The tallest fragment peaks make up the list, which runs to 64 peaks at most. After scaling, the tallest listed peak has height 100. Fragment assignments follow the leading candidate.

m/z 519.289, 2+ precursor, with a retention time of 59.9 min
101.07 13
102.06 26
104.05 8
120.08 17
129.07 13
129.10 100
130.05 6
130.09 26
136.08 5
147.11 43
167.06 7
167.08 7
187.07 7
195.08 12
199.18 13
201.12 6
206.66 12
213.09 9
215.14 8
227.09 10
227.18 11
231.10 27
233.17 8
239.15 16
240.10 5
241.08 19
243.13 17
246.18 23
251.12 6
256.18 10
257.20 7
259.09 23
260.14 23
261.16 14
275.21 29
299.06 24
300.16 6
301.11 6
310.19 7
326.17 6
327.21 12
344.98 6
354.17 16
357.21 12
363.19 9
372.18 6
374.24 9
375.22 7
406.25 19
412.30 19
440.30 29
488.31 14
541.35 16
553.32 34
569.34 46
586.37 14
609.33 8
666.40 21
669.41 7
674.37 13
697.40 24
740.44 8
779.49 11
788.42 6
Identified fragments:
* 129.10 = y1-H2O
* 147.11 = y1
* 553.32 = y4
* 275.21 = y2
* 231.10 = a2
* 130.09 = y1-NH3
* 102.06 = a1
* 259.09 = b2
* 666.40 = y5
* 406.25 = y3
* 241.08 = b2-H2O
* 120.08 = immonium F
* 354.17 = b3-H2O
* 779.49 = y6
* 374.24 = int(LLF)
* 104.05 = immonium M
* 257.20 = y2-H2O
* 372.18 = b3
Rank 1: EELLFMKK
Assignment confidence: very strong
Alternatives: none close
Mods: none
Calculated mass: 1036.5627 Da
Share of listed intensity explained: 44%
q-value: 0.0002
Source protein: Keratin, type I cytoskeletal 18 (Krt18, P05784)
Residues: 201-208
Species: Mus musculus
Order not shown by the fragments: none
Another precursor seems to contribute: VRALEQANGELEVK, charge 3, m/z 519.29; its peaks: y2 246.18, b2 256.18, b3 327.21, y3 375.22, b4 440.30, y4 488.31, b5 569.34, y6 674.37, b6 697.40, y7 788.42

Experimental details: Sample origin: Mus musculus. Sample details: fraction: SAX fraction pH 11. The digesting enzyme was trypsin. Peptides were fragmented with HCD.